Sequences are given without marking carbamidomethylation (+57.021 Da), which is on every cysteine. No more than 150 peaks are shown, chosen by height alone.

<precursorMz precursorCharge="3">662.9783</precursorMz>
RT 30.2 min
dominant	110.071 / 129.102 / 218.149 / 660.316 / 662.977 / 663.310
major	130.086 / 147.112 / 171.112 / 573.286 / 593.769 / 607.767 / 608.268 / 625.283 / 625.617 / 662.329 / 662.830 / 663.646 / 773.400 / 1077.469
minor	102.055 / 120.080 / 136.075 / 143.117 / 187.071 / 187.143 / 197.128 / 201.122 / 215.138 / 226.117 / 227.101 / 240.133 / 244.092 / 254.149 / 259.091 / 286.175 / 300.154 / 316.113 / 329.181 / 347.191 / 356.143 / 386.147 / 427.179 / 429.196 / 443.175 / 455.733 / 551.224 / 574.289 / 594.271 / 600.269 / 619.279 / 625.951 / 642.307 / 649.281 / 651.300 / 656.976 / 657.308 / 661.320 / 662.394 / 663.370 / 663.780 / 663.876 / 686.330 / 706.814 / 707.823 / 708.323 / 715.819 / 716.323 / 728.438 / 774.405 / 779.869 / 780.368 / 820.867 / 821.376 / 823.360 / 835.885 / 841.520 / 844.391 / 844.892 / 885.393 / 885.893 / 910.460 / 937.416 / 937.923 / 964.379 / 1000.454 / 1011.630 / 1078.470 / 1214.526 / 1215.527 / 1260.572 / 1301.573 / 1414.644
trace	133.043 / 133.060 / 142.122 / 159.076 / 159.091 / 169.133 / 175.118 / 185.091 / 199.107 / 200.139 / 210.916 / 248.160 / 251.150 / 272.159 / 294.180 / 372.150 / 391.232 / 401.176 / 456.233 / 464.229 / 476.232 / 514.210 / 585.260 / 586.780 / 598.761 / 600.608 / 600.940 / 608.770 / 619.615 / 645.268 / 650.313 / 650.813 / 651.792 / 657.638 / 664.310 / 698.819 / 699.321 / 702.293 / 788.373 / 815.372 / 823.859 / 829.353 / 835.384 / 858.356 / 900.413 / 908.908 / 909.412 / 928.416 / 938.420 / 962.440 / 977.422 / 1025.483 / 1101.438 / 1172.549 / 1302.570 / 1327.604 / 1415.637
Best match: LGEEKEEFDHLSPEEAK - almost certain
Modifications: none
Formula: C86H131N21O33
Calculated mass: 1985.9218 Da
Mass error: -4.4 ppm
Matched intensity: 72%
Cleavages seen: 16 of 16
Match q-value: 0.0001
Source protein: Reticulocalbin-3 (LOC116294961, A0A6P8HQ76)
Residues: 55-71
Termini: one end was not made by the enzyme
Residues the ladder does not order: none
Explained peaks:
m/z 102.06: immonium E
m/z 110.07: immonium H
m/z 120.08: immonium F
m/z 129.10: y1-H2O
m/z 130.09: y1-NH3
m/z 143.12: a2
m/z 147.11: y1
m/z 159.08: internal GE-CO
m/z 171.11: b2
m/z 185.09: internal SP
m/z 187.07: internal GE
m/z 199.11: internal PE-CO
m/z 200.14: y2-H2O
m/z 201.12: y2-NH3
m/z 218.15: y2
m/z 227.10: internal PE
m/z 251.15: internal HL
m/z 259.09: internal EE
m/z 272.16: a3
m/z 300.15: b3
m/z 316.11: internal GEE
m/z 329.18: y3-H2O
m/z 347.19: y3
m/z 356.14: internal PEE
m/z 427.18: internal PEEA
m/z 429.20: b4
m/z 443.18: internal SPEE
m/z 455.73: y8++
m/z 456.23: y8++ 13C
m/z 476.23: y4
m/z 573.29: y5
m/z 574.29: y5 13C
m/z 586.78: y10++
m/z 598.76: b10-H2O++
m/z 607.77: b10++
m/z 608.27: b10++ 13C
m/z 608.77: b10++ 13C2
m/z 625.28: y16+++
m/z 625.62: y16+++ 13C
m/z 625.95: y16+++ 13C2
m/z 642.31: y6-H2O
m/z 651.30: y11++
m/z 656.98: p-H2O+++
m/z 657.31: p-NH3+++
m/z 657.64: p-NH3+++ 13C
m/z 660.32: y6
m/z 661.32: y6 13C
m/z 662.98: p+++
m/z 663.31: p+++ 13C
m/z 663.65: p+++ 13C2
m/z 686.33: b6
m/z 698.82: b12-H2O++
m/z 699.32: b12-H2O++ 13C
m/z 706.81: y12-H2O++
m/z 707.82: b12++
m/z 708.32: b12++ 13C
m/z 715.82: y12++
m/z 716.32: y12++ 13C
m/z 773.40: y7
m/z 774.41: y7 13C
m/z 779.87: y13++
m/z 780.37: y13++ 13C
m/z 815.37: b7
m/z 820.87: b14++
m/z 821.38: b14++ 13C
m/z 835.38: y14-H2O++
m/z 835.89: y14-H2O++ 13C
m/z 844.39: y14++
m/z 844.89: y14++ 13C
m/z 885.39: b15++
m/z 885.89: b15++ 13C
m/z 908.91: y15++
m/z 909.41: y15++ 13C
m/z 910.46: y8
m/z 928.42: y16-H2O++
m/z 937.42: y16++
m/z 937.92: y16++ 13C
m/z 938.42: y16++ 13C2
m/z 962.44: b8
m/z 1025.48: y9
m/z 1077.47: b9
m/z 1078.47: b9 13C
m/z 1172.55: y10
m/z 1214.53: b10
m/z 1215.53: b10 13C
m/z 1327.60: b11
m/z 1414.64: b12
m/z 1415.64: b12 13C

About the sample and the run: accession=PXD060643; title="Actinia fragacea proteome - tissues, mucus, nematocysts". Organism: Actinia fragacea. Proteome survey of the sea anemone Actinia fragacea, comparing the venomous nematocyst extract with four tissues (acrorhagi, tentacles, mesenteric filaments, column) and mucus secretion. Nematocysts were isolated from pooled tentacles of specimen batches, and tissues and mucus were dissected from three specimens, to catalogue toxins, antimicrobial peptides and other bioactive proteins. The sample: extract: SDT buffer protein extract, trypsin digest. Protein digestion was performed with trypsin. The spectra come from Q Exactive HF, and fragmentation was by HCD.